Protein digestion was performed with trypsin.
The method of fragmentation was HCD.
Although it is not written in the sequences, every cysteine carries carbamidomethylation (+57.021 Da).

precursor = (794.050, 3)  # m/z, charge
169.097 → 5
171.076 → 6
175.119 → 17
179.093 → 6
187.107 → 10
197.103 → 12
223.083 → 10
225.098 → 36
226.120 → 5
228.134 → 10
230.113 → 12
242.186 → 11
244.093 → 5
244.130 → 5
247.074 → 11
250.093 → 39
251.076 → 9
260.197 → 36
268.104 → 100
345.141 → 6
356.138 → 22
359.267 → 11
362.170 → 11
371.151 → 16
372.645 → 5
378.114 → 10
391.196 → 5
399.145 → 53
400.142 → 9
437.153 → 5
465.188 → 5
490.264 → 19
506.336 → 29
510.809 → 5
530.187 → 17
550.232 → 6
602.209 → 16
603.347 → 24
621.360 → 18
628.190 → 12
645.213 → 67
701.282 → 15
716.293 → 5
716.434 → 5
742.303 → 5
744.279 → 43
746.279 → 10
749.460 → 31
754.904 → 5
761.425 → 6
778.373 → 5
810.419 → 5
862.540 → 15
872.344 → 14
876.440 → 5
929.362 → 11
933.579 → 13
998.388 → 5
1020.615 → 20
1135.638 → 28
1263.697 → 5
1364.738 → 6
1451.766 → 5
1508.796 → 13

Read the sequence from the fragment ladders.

Charge 3+ and m/z 794.050 put the neutral mass of the precursor at 2379.128 Da.

The y series goes from the C-terminus, and its starting value is water plus a proton (19.018):
y2 260.197: +241.179 = possibly K + L/I
y3 359.267: +99.070 = V
y4 506.336: +147.069 = F
y5 621.360: +115.024 = D
y6 749.460: +128.100 = K
y7 862.540: +113.080 = L/I
y8 933.579: +71.039 = A
y9 1020.615: +87.036 = S
y10 1135.638: +115.023 = D
y11 1263.697: +128.059 = Q
y12 1364.738: +101.041 = T
y13 1451.766: +87.028 = S
y14 1508.796: +57.030 = G
Delta mass, final y ion to intact peptide (MH+): 871.34 = residues left unassigned

Reading from the N-terminal end, the b series starts at a proton (1.007):
b? 268.104: +267.097 = residues left unassigned
b? 399.145: +131.041 = M
b? 530.187: +131.042 = M
b? 645.213: +115.026 = D
b? 744.279: +99.066 = V
b? 872.344: +128.065 = Q
b? 929.362: +57.018 = G

From these steps alone: [gap 267.097]MMDVQGSTQDSALKDFV[gap 241.179]. Each L may be isoleucine.

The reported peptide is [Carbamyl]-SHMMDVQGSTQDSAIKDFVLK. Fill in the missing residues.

[Carbamyl]-SH accounts for the 267.097 gap (calc. 267.097).
LK accounts for the 241.179 gap (calc. 241.179).
Total: 2379.120 Da calculated, 2379.128 Da from the precursor.

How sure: 99%
Peak labels:
m/z 228.134: int(VQ)
m/z 230.113: int(TQ)
m/z 242.186: y2-H2O
m/z 244.093: int(QD)
m/z 244.130: int(KD)
m/z 247.074: int(MD)
m/z 250.093: b2-H2O
m/z 260.197: y2
m/z 268.104: b2
m/z 345.141: int(TQD)
m/z 359.267: y3
m/z 362.170: int(DFV)
m/z 371.151: a3
m/z 372.645: b6^2+
m/z 378.114: int(MMD)
m/z 391.196: int(KDF)
m/z 399.145: b3
m/z 465.188: b8^2+
m/z 490.264: int(KDFV)
m/z 506.336: y4
m/z 510.809: y9^2+
m/z 530.187: b4
m/z 603.347: y5-H2O
m/z 621.360: y5
m/z 645.213: b5
m/z 744.279: b6
m/z 749.460: y6
m/z 754.904: y14^2+
m/z 810.419: y15-NH3^2+
m/z 862.540: y7
m/z 872.344: b7
m/z 929.362: b8
m/z 933.579: y8
m/z 998.388: b9-H2O
m/z 1020.615: y9
m/z 1135.638: y10
m/z 1263.697: y11
m/z 1364.738: y12
m/z 1451.766: y13
m/z 1508.796: y14